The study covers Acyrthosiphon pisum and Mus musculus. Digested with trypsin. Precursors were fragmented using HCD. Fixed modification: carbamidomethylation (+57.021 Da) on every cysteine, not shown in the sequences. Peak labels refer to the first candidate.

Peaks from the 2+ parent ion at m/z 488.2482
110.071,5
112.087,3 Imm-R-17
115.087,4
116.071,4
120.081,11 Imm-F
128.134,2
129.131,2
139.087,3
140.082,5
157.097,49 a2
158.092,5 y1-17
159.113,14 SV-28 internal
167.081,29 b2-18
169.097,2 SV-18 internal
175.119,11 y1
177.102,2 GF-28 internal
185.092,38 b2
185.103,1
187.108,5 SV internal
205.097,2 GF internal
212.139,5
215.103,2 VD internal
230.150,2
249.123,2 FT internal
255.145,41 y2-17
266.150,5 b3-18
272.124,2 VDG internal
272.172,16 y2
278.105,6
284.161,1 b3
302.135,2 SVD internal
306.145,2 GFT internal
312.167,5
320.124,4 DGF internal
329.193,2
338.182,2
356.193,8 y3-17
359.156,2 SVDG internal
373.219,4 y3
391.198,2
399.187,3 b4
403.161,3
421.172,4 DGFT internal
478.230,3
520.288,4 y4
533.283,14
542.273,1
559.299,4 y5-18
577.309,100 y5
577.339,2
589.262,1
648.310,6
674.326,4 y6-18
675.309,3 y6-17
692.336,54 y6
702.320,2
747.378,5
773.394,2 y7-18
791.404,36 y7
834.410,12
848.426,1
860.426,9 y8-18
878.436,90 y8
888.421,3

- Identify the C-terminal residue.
  Arginine, written R.

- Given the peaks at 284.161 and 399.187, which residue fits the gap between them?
  Subtraction gives 115.026, which matches the residue mass of aspartate (D) (115.027).

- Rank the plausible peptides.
  PSVDGFTPR - 0.99

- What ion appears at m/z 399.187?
  That's b4 at m/z 399.187, in other words the first 4 residues (PSVD), charge 1+.

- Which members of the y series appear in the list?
  y1, y2, y3, y4, y5, y6, y7 and y8.